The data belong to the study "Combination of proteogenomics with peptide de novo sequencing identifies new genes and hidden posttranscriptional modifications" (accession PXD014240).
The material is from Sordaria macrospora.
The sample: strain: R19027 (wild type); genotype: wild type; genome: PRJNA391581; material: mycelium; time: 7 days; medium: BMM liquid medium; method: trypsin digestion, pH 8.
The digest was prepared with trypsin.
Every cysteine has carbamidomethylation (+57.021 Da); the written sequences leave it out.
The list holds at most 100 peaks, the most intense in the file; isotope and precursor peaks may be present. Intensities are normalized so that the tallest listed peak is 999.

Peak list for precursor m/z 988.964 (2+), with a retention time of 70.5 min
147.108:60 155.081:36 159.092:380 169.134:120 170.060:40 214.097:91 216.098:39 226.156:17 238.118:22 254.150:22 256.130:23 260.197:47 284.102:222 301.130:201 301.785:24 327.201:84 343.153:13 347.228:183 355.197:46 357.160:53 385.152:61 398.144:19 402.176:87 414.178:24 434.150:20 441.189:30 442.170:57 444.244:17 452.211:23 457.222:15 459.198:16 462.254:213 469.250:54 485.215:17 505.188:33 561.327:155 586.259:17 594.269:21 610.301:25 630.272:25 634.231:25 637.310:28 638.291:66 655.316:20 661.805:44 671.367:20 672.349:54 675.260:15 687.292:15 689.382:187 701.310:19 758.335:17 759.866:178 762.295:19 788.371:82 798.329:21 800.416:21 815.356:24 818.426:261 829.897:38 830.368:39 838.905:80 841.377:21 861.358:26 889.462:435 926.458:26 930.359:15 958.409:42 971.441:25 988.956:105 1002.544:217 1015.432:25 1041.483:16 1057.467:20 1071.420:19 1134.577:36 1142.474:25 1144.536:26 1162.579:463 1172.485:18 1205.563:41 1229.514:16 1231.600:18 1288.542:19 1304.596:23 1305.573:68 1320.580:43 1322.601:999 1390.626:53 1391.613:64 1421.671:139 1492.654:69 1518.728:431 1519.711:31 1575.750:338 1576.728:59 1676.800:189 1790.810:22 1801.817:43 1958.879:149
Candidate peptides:
1. WNTGPVCCLAEQVDSLK, probability 99%
Mods: only the fixed ones
Formula: C84H133N23O28S2
Share of listed intensity explained: 80%
Bonds covered: 14 of 16
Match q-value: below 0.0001
Protein's organism: Sordaria macrospora
Marked peaks: 260.20 y2 +LK; 347.23 y3 +S; 462.25 y4 +D; 561.33 y5 +V; 689.38 y6 +Q; 818.43 y7 +E; 889.46 y8 +A; 1002.54 y9 +L; 1162.58 y10 +C; 1322.60 y11 +C; 661.81 y11 2+; 1421.67 y12 +V; 1518.73 y13 +P; 759.87 y13 2+; 1575.75 y14 +G; 788.37 y14 2+; 1676.80 y15 +T; 838.91 y15 2+; 301.13 b2 +WN; 402.18 b3 +T; 459.20 b4 +G; 655.32 b6 +PV; 815.36 b7 +C; 1288.54 b11; 444.24 y4-H2O; 671.37 y6-H2O; 672.35 y6-NH3; 800.42 y7-H2O; 1304.60 y11-H2O; 1305.57 y11-NH3; 829.90 y15-H2O 2+; 284.10 b2-NH3; 385.15 b3-NH3; 441.19 b4-H2O; 442.17 b4-NH3; 637.31 b6-H2O; 638.29 b6-NH3; 798.33 b7-NH3; 1142.47 b10-NH3; 988.96 precursor 2+; 155.08 GP internal; 216.10 NT internal; 238.12 TGP-H2O internal; 254.15 GPV internal; 256.13 TGP internal; 355.20 TGPV internal; 357.16 PVC internal; 414.18 GPVC internal; 434.15 CCL internal; 505.19 CCLA internal; 630.27 PVCCL internal; 701.31 PVCCLA internal; 159.09 immonium W